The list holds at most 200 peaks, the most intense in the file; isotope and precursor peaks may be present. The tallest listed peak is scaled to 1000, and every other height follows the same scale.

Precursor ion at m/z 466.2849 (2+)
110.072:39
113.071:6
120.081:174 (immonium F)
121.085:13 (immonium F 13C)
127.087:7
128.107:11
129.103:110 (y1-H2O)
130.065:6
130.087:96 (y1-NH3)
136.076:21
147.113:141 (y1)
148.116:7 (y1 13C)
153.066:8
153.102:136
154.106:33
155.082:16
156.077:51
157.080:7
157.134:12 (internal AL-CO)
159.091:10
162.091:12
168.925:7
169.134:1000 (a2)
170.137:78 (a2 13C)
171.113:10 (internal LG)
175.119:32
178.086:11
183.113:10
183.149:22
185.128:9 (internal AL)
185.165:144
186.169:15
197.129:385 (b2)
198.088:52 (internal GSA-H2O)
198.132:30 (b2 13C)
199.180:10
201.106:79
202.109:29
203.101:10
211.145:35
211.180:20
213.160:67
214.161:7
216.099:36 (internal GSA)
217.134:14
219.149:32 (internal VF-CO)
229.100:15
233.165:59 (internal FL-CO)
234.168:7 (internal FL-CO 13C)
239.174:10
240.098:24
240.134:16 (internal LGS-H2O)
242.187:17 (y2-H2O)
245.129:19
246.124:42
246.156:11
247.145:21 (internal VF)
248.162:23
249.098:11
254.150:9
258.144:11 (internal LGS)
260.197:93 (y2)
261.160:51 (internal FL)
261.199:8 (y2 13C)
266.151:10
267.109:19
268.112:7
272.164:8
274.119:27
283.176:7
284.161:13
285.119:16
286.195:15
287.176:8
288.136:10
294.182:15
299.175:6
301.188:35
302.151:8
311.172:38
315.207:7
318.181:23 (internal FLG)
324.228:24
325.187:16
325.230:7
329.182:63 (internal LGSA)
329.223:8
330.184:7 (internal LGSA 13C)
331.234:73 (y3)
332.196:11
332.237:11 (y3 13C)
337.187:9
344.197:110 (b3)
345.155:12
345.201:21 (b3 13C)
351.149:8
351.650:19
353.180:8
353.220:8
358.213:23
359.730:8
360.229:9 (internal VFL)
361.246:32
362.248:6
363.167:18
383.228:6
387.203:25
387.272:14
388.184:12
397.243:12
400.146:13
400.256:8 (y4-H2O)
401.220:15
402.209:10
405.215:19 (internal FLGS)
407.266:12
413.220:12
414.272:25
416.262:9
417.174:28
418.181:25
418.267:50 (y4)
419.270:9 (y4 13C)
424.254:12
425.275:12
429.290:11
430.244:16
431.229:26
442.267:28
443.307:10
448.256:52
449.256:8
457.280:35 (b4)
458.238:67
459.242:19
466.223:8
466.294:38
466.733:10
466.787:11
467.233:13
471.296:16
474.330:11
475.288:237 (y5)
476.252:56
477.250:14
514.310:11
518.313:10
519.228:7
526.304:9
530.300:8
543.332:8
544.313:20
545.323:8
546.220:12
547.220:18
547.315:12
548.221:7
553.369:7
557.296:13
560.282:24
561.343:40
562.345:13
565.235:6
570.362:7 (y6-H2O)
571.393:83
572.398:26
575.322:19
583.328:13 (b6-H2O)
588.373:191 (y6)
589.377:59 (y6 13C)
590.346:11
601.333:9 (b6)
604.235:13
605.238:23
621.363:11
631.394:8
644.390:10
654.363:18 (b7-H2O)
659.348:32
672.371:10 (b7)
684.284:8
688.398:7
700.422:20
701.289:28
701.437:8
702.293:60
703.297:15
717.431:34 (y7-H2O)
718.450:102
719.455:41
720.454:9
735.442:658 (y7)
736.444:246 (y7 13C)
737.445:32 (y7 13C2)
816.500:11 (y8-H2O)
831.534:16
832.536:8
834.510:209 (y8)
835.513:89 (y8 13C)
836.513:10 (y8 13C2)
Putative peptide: PVFLGSALK
Confidence in the match: high
PTMs: none
Chemical formula: C45H74N10O11
Mass error: +1.5 ppm
Matched intensity: 62%
Cleavages seen: 8 of 8
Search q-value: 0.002
Protein match: Elongation factor G, mitochondrial (GFM1, Q96RP9)
Protein's organism: Homo sapiens
Termini: one end was not made by the enzyme

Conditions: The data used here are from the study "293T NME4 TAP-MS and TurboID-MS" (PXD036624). Sample from Homo sapiens. Sample conditions: strain: HEK293T; material: cells; treatment: bait: NME4. The peptides result from digestion with trypsin. The instrument in this experiment was Q Exactive HF; ions were fragmented by HCD.